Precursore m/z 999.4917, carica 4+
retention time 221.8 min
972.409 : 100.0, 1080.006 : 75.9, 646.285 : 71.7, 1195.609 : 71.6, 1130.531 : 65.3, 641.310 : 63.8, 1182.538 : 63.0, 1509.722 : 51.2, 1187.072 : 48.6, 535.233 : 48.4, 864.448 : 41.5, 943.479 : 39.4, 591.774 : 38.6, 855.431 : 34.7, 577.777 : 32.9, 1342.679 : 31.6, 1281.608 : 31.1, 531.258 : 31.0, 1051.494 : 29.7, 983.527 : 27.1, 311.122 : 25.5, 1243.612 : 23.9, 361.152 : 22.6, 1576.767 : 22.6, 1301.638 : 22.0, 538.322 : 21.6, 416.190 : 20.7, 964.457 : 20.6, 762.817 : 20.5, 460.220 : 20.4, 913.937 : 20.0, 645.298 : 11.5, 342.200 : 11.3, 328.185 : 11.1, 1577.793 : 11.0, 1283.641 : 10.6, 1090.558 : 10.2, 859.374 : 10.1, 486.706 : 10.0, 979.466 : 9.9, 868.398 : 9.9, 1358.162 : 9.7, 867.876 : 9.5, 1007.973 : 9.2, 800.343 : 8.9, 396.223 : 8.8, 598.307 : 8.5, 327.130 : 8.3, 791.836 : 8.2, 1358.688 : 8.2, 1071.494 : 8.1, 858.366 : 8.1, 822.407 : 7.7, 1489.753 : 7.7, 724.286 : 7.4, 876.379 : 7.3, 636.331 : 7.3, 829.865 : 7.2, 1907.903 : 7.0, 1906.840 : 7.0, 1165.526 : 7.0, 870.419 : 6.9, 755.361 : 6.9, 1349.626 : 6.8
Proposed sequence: GVGM(+15.99)VADPDNPLVLDILTGSSTSYSFFPDKPITQYPH - 99%
Mods: oxidation on M4
Elemental formula: C181H272N42O58S
Calculated monoisotopic mass: 3993.9346 Da
Cleavages seen: 25 of 36
Species: Homo sapiens
Neutral mass: 3993.938 Da
Peak annotations:
- int. PDN, 327.130
- int. VLD, 328.185
- int. LDI, 342.200
- b4, 361.152
- b5-CH4SO, 396.223
- y3, 416.190
- b5, 460.220
- b6, 531.258
- int. PLVLD, 538.322
- y10++, 598.307
- int. PDNPLV, 636.331
- y5, 645.298
- b7, 646.285
- y7, 855.431
- b9, 858.366
- y14++, 870.419
- y15++, 913.937
- y16++, 964.457
- b10, 972.409
- y8, 983.527
- y17++, 1007.973
- y18++, 1051.494
- y19-NH3++, 1071.494
- y19++, 1080.006
- y20++, 1130.531
- b12-NH3, 1165.526
- b12, 1182.538
- y21++, 1187.072
- y10, 1195.609
- y22++, 1243.612
- b13, 1281.608
- y11, 1342.679
- y12, 1489.753
- b15, 1509.722
- y13, 1576.767

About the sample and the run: The origin of the sample is Homo sapiens. Sample details: material: cultured cells; medium: RPMI 1640 with 10% fetal calf serum. Precursors were fragmented using HCD.